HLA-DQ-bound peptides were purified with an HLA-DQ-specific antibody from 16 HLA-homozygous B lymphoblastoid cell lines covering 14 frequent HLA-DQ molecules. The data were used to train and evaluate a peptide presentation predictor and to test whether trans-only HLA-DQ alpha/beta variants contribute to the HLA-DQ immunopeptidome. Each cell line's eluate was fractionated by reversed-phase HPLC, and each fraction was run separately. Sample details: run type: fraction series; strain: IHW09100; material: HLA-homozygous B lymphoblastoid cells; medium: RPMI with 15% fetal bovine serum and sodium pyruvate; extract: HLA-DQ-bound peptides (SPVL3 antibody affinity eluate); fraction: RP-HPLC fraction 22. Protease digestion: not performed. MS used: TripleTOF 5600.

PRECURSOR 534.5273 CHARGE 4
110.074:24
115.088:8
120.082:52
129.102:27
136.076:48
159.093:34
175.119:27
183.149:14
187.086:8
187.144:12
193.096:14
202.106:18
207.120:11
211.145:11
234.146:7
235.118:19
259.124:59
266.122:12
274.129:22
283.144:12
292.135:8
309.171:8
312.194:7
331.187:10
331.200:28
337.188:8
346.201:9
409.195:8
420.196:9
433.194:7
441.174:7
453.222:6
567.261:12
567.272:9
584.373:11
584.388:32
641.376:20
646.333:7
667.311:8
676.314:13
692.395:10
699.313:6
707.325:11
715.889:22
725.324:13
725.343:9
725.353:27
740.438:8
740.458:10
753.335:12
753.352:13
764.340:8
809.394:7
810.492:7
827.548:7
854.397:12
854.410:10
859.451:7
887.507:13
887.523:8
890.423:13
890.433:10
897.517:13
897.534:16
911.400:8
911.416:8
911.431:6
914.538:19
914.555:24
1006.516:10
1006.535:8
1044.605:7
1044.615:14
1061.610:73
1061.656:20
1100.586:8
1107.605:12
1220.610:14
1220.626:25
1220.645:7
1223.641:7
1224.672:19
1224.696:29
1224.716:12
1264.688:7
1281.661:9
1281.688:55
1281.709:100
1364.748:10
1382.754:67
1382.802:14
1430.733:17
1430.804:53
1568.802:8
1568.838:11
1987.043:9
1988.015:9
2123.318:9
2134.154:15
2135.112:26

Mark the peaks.
| m/z | ion |
|---|---|
| 175.119 | y1 |
| 584.388 | y5 |
| 914.555 | y8 |
| 1061.610 | y9 |
| 1224.696 | y10 |
| 1281.709 | y11 |
| 1382.754 | y12 |
| 1568.838 | y13 |
| 292.135 | b3 |
| 420.196 | b4 |
| 567.272 | b5 |
| 753.352 | b6 |
| 854.397 | b7 |
| 911.416 | b8 |
| 810.492 | y7-NH3 |
| 897.534 | y8-NH3 |
| 1044.605 | y9-NH3 |
| 1264.688 | y11-NH3 |
| 1364.748 | y12-H2O |
| 274.129 | b3-H2O |
| 725.353 | a6 |
| 2135.112 | parent |
| 235.118 | internal PH |
| 266.122 | internal HQ |
| 110.074 | Imm-H |
| 120.082 | Imm-F |
| 136.076 | Imm-Y |
| 159.093 | Imm-W |

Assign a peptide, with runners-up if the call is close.
GPHQFWTGYFSSRPALKR, high

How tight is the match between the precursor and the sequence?
Since the calculated m/z is 534.5288, the error works out to -2.8 ppm.

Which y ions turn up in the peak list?
y1, y5, y8, y9, y10, y11, y12 and y13.